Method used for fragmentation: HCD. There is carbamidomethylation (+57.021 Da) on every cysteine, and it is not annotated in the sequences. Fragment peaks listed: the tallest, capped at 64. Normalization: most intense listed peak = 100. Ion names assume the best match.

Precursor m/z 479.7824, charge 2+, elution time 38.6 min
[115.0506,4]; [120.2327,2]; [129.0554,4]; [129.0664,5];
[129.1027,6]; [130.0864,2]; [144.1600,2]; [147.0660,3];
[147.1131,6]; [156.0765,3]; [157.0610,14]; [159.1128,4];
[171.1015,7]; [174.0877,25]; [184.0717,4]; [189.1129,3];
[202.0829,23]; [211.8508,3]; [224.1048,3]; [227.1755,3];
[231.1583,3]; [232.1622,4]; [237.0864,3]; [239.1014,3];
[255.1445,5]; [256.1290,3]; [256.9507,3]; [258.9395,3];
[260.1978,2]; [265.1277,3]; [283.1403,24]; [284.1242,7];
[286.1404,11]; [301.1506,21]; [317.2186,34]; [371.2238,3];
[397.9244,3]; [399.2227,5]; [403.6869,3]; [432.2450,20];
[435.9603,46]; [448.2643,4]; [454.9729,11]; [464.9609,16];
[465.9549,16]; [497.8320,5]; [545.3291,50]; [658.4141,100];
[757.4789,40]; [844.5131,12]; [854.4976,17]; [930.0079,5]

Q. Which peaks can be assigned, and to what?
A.
129.1027: y1-H2O
130.0864: y1-NH3
147.1131: y1
174.0877: a2
184.0717: b2-H2O
202.0829: b2
227.1755: int(IL)
260.1978: y2
283.1403: b3-H2O
284.1242: b3-NH3
286.1404: int(LDG)
301.1506: b3
317.2186: y3
399.2227: int(ILDG)
432.2450: y4
545.3291: y5
658.4141: y6
757.4789: y7
844.5131: y8

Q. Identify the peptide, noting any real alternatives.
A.
- NSVILDGLK: high, 99%